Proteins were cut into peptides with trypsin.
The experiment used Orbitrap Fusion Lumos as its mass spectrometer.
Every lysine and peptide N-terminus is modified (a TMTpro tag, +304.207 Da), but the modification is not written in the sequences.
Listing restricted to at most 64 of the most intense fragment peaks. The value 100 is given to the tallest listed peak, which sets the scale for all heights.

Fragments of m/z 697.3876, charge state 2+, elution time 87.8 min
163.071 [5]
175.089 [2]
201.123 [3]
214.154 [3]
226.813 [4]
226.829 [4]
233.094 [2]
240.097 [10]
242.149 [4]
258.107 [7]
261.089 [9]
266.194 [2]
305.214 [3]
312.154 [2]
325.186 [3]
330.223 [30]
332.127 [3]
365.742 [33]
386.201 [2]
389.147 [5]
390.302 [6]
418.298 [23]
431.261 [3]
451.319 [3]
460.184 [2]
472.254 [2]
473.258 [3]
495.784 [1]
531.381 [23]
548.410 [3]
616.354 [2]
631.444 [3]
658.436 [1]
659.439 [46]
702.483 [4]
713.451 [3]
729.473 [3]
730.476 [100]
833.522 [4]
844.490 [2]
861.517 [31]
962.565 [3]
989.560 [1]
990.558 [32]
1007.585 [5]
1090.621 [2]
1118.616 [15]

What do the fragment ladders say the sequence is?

The precursor ion at m/z 697.3876 carries charge 2+, so its neutral mass is 1392.761 Da.

b ions: N-terminus first, starting mass one proton (1.007):
b1 418.298: +417.291 = L/I with the terminal +304.21
b2 531.381: +113.083 = L/I
b3 659.439: +128.058 = Q
b4 730.476: +71.037 = A
b5 861.517: +131.041 = M
b6 990.558: +129.041 = E
b7 1118.616: +128.058 = Q
What remains between the final b ion and the whole peptide (MH+, less water)? 257.14 = a mass that would fit R + T

Sequence with mass gaps: LLQAMEQ<gap 257.14>. L = Leu or Ile.

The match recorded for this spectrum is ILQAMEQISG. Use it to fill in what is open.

257.14 Da is ISG, whose residues add up to 257.138.
Peptide mass: 1392.761 Da (calculated).

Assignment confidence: 99%
Annotation: 163.071 = y2 | 201.123 = internal-IS | 214.154 = internal-LQ-28 | 233.094 = internal-ME-28 | 240.097 = internal-EQ-18 | 242.149 = internal-LQ | 258.107 = internal-EQ | 261.089 = internal-ME | 305.214 = cleaved tag | 332.127 = internal-AME | 386.201 = y4-18 | 389.147 = internal-MEQ | 390.302 = a1 | 418.298 = b1 | 460.184 = internal-QAME | 531.381 = b2 | 631.444 = a3 | 659.439 = b3 | 702.483 = a4 | 713.451 = b4-17 | 730.476 = b4 | 833.522 = a5 | 844.490 = b5-17 | 861.517 = b5 | 962.565 = a6 | 990.558 = b6 | 1090.621 = a7 | 1118.616 = b7